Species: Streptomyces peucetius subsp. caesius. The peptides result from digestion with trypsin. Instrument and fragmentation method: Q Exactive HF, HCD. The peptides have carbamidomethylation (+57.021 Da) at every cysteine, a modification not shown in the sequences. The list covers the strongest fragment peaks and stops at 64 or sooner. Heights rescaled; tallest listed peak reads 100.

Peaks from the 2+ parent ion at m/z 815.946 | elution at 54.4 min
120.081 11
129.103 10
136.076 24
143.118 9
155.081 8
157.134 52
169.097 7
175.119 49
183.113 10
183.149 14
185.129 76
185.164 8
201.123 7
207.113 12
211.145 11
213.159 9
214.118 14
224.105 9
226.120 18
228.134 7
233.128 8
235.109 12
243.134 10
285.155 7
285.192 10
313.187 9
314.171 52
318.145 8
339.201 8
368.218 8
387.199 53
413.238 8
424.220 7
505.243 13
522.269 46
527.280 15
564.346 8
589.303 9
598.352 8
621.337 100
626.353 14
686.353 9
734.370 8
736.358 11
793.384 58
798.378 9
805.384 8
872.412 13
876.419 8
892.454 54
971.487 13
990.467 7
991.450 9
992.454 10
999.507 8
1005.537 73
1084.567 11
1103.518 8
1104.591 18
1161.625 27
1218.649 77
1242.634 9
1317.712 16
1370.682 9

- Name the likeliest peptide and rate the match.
  ALEVGGVIVGDVPSYR [99%]

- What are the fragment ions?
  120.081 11 ?
129.103 10 ?
136.076 24 imm. Y
143.118 9 ?
155.081 8 ?
157.134 52 a2
169.097 7 ?
175.119 49 y1
183.113 10 ?
183.149 14 ?
185.129 76 b2
185.164 8 VI-CO internal
201.123 7 ?
207.113 12 ?
211.145 11 ?
213.159 9 VI internal
214.118 14 VGG internal
224.105 9 ?
226.120 18 ?
228.134 7 ?
233.128 8 ?
235.109 12 ?
243.134 10 LE internal
285.155 7 ?
285.192 10 ?
313.187 9 VGGV internal
314.171 52 b3
318.145 8 ?
339.201 8 ?
368.218 8 ?
387.199 53 ?
413.238 8 b4
424.220 7 ?
505.243 13 y4-NH3
522.269 46 y4
527.280 15 b6
564.346 8 ?
589.303 9 ?
598.352 8 a7
621.337 100 y5
626.353 14 b7
686.353 9 ?
734.370 8 ?
736.358 11 y6
793.384 58 y7
798.378 9 ?
805.384 8 ?
872.412 13 ?
876.419 8 ?
892.454 54 y8
971.487 13 ?
990.467 7 ?
991.450 9 ?
992.454 10 ?
999.507 8 ?
1005.537 73 y9
1084.567 11 ?
1103.518 8 ?
1104.591 18 ?
1161.625 27 y11
1218.649 77 y12
1242.634 9 ?
1317.712 16 y13
1370.682 9 ?

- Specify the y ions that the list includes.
  y1, y4, y5, y6, y7, y8, y9, y11, y12 and y13.

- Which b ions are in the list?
  b2, b3, b4, b6 and b7.